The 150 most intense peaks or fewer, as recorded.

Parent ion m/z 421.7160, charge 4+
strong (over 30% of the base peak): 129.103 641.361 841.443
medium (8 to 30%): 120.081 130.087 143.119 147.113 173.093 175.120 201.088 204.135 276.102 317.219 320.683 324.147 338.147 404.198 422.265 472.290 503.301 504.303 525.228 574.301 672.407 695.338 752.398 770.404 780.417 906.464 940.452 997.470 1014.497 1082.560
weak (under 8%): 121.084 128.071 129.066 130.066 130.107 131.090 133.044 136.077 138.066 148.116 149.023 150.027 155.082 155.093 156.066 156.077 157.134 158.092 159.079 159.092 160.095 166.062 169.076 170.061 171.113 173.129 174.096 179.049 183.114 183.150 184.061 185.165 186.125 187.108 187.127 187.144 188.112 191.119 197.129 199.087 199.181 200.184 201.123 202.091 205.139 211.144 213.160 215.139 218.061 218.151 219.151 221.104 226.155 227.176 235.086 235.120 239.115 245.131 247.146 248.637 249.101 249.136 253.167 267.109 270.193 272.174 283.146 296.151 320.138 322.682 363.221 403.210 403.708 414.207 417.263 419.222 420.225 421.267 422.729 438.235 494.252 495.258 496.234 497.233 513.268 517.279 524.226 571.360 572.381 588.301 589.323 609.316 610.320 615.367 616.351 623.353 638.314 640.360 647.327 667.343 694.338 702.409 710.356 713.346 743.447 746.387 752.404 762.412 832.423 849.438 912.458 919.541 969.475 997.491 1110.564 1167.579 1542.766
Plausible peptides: {"IRFPEHC(+57.02)GIGIKPC(+57.02)": 0.99}
PTMs: carbamidomethylation on C7 and carbamidomethylation on C14; Formula: C74H118N22O19S2; Calculated mass: 1682.8385 Da; Error: -2.1 ppm; Matched intensity: 18%; Specificity: one end was not made by the enzyme; Order taken from the database: I1-R2, P4-H6
Peak labels: [(179.049, "y1"), (276.102, "y2"), (404.198, "y3"), (517.279, "y4"), (574.301, "y5"), (270.193, "b2"), (417.263, "b3"), (780.417, "b6"), (940.452, "b7"), (997.470, "b8"), (1110.564, "b9"), (1167.579, "b10"), (253.167, "b2-NH3"), (762.412, "b6-H2O"), (912.458, "a7"), (969.475, "a8"), (1082.560, "a9"), (120.081, "F immonium"), (133.044, "C(cam) immonium"), (121.084, "F immonium 13C")]

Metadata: The sample was taken from Enterobacter cloacae. Proteins were proteolysed with trypsin. Instrument: Q Exactive Plus. The software merged each recognised isotope cluster into one peak at charge 1.